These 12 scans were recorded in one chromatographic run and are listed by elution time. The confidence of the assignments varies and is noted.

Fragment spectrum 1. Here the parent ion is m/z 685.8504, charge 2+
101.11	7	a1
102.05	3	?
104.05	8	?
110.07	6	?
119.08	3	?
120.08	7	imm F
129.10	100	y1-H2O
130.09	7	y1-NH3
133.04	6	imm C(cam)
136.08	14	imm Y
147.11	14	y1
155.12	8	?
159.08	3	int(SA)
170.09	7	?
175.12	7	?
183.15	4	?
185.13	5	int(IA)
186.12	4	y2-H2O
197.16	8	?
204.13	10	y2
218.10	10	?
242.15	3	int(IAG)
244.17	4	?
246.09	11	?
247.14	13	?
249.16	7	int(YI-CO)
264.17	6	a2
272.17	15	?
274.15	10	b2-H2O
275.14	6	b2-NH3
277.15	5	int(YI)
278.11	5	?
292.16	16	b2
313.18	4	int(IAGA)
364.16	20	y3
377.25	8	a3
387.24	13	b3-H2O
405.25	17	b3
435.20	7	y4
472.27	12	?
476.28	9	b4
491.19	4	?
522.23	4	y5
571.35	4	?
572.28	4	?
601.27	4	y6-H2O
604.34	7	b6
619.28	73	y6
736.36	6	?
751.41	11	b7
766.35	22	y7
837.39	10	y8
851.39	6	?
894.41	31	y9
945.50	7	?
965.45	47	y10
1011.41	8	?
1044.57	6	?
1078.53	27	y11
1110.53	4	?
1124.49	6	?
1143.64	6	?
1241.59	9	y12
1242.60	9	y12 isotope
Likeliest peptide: KYIAGAFPSAC(cam)GK via the M+1 peak
ID confidence: confident, 99%
Next best: nothing close
Precursor neutral mass: 1369.686 Da (M+1 peak); Order not shown by the fragments: none

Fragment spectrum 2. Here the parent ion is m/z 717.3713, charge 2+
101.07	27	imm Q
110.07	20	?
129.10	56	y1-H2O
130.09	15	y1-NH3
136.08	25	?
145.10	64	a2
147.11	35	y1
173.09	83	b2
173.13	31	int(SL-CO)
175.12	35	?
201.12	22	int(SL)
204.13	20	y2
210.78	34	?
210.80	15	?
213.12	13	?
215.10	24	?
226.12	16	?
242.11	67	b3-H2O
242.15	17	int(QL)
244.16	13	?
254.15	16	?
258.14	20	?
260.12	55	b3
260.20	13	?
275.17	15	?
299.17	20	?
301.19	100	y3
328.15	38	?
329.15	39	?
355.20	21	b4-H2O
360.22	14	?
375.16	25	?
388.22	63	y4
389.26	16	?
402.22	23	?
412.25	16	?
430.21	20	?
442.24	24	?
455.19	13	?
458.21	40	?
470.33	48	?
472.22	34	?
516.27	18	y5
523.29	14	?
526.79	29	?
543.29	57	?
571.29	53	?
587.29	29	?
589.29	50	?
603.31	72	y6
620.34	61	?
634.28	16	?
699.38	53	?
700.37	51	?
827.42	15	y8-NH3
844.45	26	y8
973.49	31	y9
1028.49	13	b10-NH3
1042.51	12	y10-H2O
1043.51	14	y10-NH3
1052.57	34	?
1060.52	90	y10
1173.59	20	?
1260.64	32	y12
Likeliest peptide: TASLSEQLSQSPGK via the M+1 peak
ID confidence: confident, 99%
Next best: nothing close
Precursor neutral mass: 1432.728 Da (M+1 peak); Order not shown by the fragments: T1-A2, Q7-L8

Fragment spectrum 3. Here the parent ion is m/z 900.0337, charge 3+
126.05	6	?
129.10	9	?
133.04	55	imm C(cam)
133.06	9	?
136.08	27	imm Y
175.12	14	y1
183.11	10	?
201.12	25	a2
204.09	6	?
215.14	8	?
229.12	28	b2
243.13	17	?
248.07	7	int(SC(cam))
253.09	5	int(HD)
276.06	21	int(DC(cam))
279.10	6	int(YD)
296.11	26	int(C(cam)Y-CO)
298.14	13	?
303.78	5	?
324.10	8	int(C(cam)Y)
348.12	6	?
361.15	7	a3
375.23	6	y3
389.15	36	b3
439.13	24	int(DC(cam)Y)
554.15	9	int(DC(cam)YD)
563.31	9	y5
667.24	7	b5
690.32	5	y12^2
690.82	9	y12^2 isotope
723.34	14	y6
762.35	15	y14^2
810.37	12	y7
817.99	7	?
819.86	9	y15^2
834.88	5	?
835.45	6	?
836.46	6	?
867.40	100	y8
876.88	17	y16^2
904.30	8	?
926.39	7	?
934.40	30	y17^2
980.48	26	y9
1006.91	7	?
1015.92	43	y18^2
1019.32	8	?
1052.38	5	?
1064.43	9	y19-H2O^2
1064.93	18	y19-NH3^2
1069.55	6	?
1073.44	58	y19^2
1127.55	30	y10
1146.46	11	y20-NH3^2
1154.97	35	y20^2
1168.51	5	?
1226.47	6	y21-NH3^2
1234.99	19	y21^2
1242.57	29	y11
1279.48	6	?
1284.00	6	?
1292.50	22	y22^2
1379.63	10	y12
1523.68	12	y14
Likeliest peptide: IDC(cam)YDYDNDGSHDFIGSC(cam)STSLR via the M+1 peak
ID confidence: confident, 99%
Next best: nothing close
Precursor neutral mass: 2697.079 Da (M+1 peak); Order not shown by the fragments: G10-S11, S19-T20, S21-L22

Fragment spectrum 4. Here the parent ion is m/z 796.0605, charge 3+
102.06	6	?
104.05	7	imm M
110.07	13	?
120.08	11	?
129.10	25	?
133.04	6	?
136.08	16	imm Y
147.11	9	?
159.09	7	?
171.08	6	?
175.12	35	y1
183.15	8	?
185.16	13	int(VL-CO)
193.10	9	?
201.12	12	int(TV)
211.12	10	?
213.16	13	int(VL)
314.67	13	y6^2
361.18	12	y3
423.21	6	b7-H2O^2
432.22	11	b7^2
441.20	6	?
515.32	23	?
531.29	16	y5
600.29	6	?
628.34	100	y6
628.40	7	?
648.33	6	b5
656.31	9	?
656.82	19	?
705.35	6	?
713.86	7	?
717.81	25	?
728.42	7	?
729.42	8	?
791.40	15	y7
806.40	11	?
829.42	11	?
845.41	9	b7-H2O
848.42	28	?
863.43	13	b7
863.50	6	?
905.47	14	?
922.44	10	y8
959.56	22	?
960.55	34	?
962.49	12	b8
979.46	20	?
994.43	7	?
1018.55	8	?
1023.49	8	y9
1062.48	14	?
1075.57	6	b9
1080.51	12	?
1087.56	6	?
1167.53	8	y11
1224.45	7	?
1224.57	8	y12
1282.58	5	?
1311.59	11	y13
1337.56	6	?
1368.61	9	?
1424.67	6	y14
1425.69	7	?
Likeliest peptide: K(cam)DLYANTVLSGGSTMYPGIADR
ID confidence: tentative, 55%
Next best: KD(cam)LYANTVLSGGSTMYPGIADR, doubtful, 20%
Positional isomers that this scan does not fully resolve.
Precursor neutral mass: 2385.160 Da

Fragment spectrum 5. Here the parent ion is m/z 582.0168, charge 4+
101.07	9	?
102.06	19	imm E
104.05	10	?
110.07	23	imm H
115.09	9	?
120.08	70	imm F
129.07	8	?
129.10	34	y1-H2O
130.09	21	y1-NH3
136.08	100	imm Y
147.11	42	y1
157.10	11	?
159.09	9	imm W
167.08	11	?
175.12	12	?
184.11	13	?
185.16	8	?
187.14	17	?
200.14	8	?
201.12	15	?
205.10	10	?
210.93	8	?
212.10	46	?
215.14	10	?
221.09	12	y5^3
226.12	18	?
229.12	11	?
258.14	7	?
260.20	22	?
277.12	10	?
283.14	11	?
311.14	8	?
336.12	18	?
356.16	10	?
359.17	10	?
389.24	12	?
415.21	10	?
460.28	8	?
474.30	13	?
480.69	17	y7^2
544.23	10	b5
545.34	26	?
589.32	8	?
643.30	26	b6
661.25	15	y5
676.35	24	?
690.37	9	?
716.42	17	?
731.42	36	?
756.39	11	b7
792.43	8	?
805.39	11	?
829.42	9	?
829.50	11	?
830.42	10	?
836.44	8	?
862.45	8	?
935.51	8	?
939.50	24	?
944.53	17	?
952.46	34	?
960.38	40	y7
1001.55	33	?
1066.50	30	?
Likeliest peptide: DANKDVIVEFYAPW(ox)C(cam)GHC(cam)K
ID confidence: doubtful, 25%
Next best: DANKDVIVEFYAP(ox)WC(cam)GHC(cam)K, doubtful, 15%
Positional isomers that this scan does not fully resolve.
Precursor neutral mass: 2324.038 Da

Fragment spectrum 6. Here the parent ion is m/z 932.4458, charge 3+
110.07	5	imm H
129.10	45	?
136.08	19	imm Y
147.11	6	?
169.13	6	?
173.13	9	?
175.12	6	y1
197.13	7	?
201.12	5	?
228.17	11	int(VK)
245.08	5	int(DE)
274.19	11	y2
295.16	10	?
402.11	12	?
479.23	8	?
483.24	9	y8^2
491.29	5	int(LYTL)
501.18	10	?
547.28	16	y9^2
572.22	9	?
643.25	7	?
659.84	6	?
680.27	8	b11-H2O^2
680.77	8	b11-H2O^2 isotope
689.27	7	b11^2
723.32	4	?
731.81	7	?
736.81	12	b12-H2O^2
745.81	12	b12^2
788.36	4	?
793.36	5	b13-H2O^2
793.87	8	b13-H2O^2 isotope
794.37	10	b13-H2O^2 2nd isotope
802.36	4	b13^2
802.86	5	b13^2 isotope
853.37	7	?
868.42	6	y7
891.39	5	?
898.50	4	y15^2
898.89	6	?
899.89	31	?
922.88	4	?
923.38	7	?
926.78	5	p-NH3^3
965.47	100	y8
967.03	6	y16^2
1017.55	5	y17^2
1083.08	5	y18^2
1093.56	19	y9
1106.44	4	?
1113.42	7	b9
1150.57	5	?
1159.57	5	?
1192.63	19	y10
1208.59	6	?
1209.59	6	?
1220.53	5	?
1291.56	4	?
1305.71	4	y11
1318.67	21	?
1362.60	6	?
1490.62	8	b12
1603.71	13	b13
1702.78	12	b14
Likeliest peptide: C(pyrocam)KDDEMTHLYTLIVKPSNTYEVR
ID confidence: leaning, 70%
Next best: nothing close
Precursor neutral mass: 2794.316 Da

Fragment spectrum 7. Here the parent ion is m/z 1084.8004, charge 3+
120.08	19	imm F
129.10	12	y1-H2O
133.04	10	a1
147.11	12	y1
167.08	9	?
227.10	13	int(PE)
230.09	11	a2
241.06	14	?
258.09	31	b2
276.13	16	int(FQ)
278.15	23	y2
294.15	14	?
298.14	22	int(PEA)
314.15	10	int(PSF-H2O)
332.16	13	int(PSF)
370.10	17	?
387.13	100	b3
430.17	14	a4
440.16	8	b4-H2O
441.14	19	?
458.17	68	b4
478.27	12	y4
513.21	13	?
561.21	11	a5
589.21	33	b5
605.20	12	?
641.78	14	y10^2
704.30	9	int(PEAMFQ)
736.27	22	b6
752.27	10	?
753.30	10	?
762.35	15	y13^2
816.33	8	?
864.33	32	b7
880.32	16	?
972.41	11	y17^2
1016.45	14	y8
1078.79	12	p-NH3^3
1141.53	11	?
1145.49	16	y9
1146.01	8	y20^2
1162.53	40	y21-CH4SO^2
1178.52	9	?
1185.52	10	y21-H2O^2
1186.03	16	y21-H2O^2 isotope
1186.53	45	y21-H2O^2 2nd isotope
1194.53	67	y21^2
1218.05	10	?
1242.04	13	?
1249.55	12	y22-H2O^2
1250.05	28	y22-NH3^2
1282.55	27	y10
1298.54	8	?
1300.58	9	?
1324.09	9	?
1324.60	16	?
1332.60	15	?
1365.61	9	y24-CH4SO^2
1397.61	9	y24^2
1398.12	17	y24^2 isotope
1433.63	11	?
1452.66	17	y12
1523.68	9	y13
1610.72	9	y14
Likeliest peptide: C(cam)PEAMFQPSFLGM(ox)ESAGIHETC(cam)YNSIMK via the M+1 peak
ID confidence: leaning, 80%
Next best: C(cam)PEAMFQ(deam)PSFLGM(ox)ESAGIHETC(cam)YNSIMK, doubtful, 10%
Either deamidation, or the instrument picked a heavier isotope.
Precursor neutral mass: 3251.379 Da (M+1 peak)

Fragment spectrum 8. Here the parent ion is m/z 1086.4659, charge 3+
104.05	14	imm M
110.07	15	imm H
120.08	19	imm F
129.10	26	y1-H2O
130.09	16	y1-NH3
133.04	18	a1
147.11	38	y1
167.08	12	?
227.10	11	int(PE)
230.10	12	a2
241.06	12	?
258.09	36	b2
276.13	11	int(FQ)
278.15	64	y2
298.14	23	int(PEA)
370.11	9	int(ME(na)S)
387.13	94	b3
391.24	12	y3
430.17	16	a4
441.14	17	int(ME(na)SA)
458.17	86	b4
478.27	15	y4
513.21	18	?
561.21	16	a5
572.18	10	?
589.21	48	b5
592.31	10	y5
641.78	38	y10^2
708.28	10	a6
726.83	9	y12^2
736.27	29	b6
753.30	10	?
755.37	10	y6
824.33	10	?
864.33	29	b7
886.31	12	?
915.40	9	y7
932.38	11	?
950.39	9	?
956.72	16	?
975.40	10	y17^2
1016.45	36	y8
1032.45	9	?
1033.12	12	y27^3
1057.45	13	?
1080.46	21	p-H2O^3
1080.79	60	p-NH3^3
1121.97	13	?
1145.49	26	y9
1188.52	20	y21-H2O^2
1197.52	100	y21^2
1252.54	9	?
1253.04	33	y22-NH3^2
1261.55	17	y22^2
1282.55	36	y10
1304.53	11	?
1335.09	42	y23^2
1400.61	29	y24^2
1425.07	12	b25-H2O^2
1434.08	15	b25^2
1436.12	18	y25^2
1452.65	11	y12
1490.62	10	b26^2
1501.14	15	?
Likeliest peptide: C(cam)PEAMFQPSFLGMESAGIHETC(cam)YNSIMK plus a sodium ion in place of a proton (+21.982 Da), site not determined
ID confidence: fairly confident, 90%
Next best: nothing close
Precursor neutral mass: 3256.376 Da

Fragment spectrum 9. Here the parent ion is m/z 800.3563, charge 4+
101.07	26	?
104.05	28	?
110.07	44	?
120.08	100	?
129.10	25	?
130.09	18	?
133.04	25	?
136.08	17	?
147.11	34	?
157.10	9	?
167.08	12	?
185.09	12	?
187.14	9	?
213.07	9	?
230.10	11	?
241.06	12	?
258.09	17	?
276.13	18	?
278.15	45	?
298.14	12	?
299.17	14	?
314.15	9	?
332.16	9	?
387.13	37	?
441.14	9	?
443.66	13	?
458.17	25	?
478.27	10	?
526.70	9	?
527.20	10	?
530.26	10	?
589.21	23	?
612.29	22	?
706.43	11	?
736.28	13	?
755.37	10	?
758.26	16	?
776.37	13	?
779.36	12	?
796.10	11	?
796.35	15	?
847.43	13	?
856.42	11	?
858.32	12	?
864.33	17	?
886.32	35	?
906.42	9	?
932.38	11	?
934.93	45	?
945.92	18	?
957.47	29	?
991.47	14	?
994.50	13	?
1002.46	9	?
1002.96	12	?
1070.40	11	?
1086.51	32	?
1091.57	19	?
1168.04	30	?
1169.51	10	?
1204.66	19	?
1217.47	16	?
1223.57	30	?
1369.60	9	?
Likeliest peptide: no confident match
Precursor neutral mass: 3197.396 Da

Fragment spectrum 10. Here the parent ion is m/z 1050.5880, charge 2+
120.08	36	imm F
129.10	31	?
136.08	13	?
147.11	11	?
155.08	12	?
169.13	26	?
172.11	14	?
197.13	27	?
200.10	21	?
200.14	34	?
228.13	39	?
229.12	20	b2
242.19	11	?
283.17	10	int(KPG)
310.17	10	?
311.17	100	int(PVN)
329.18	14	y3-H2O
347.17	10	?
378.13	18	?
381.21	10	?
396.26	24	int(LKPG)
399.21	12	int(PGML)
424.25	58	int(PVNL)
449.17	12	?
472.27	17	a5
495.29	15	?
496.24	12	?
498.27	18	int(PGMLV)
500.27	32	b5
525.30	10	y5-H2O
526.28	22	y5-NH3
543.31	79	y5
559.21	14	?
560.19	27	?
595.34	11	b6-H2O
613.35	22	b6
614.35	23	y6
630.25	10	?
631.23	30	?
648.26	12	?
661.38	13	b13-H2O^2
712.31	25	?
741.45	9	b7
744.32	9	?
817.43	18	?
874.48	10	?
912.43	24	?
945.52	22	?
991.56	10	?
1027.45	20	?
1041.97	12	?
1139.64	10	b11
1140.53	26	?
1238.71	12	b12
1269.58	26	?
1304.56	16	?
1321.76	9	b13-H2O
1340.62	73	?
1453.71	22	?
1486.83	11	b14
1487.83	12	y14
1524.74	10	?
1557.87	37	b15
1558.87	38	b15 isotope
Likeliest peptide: VETGILKPGMLVTFAPVNLT
ID confidence: fairly confident, 90%
Next best: nothing close
Precursor neutral mass: 2099.161 Da; Order not shown by the fragments: V1-E2, T3-I5, P8-L11, T13-F14, P16-T20

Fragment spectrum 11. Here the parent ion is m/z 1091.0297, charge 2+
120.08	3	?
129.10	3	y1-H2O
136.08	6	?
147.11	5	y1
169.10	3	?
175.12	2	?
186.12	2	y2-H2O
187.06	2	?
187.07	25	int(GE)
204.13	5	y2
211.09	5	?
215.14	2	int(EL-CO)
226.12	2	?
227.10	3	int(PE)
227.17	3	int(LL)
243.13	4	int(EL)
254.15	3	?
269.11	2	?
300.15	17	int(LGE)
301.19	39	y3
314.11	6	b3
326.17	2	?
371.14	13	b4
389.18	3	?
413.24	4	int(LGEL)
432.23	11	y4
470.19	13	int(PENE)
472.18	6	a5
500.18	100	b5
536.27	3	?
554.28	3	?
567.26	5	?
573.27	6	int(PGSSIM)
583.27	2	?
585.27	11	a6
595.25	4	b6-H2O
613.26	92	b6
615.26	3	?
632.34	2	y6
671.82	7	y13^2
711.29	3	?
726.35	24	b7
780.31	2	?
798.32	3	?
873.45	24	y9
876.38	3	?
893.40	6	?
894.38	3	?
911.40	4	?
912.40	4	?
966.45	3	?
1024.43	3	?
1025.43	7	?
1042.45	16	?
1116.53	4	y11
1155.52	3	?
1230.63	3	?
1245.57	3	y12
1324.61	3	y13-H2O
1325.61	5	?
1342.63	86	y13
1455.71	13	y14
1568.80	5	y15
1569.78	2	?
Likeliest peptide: C(pyrocam)GLGELLLPENEPGSSIMPGK
ID confidence: leaning, 70%
Next best: nothing close
Precursor neutral mass: 2180.045 Da

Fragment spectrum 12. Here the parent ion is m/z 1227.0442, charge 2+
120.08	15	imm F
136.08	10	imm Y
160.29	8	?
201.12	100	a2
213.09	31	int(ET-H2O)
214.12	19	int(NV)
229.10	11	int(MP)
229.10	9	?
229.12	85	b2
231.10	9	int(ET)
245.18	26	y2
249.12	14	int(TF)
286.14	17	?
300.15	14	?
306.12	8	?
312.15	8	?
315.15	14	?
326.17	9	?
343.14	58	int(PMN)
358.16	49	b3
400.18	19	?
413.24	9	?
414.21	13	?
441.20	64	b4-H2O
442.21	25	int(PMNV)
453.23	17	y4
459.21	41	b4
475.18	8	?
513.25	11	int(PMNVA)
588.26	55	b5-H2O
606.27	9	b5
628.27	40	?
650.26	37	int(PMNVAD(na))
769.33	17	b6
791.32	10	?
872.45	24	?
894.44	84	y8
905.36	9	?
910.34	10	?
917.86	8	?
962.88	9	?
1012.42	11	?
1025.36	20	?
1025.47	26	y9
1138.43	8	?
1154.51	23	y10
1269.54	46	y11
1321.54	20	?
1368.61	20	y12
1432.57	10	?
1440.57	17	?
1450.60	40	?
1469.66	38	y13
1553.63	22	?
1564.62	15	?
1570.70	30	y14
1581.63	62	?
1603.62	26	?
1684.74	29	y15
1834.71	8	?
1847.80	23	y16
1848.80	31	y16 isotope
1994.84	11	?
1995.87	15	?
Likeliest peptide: DIETFYNTTVDEMPMNVADLI with a sodium ion in place of a proton (+21.982 Da); the site is not settled
ID confidence: fairly confident, 90%
Next best: nothing close
Precursor neutral mass: 2452.074 Da

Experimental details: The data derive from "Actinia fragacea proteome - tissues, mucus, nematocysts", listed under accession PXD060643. Biological source: Actinia fragacea. SDT lysis with sonication (tissues homogenised), FASP with trypsin digestion, C18 desalting; nano-LC-MS/MS on PepMap C18 column, Q Exactive HF, positive mode, data-dependent top-15 acquisition. Recorded for this sample: material: nematocysts; extract: SDT buffer protein extract, trypsin digest. Digestion protease: trypsin. Instrument of acquisition: Q Exactive HF.